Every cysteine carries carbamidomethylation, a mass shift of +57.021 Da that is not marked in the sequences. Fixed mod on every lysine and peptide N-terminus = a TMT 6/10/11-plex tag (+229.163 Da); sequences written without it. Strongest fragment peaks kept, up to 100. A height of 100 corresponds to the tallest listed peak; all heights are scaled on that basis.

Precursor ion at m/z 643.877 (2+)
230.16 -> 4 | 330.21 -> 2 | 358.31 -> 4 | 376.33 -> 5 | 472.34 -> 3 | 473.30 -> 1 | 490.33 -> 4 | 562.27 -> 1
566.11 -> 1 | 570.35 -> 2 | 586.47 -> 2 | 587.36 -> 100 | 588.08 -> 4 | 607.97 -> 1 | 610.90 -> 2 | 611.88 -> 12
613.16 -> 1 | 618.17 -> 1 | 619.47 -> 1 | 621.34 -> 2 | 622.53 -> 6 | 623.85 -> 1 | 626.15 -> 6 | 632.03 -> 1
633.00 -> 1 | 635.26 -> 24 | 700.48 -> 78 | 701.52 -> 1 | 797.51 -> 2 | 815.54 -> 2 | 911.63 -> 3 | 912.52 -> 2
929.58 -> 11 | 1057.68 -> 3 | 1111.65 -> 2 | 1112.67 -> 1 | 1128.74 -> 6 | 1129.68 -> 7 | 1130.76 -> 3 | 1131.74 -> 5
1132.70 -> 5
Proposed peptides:
#1 QNDIPNK	very high
Chemical formula: C50[13C]8H97N13[15N]2O17
Calculated monoisotopic mass: 1285.7396 Da
Measured neutral mass: 1285.739 Da
Explained peaks: {"y1": 376.33, "y2": 490.33, "b3 or y3": 587.36, "precursor-H2O++": 635.26, "y4": 700.48, "y4 isotope": 701.52, "y5": 815.54, "y6": 929.58}

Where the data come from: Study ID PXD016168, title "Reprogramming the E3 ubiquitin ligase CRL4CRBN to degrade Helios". Species sampled: Homo sapiens. Sample conditions: run type: fraction series; strain: Jurkat; material: cells; health: T-cell acute lymphoblastic leukemia cell line; time: 4 hours; tmt channels: vehicle (DMSO) x3, ALV1 1 µM, ALV2 1 µM; fraction: 19. The peptides come from proteins digested with trypsin. Fragmentation: CID; instrument: Orbitrap Fusion Lumos. The fragment scans are low resolution (about ±0.5 m/z).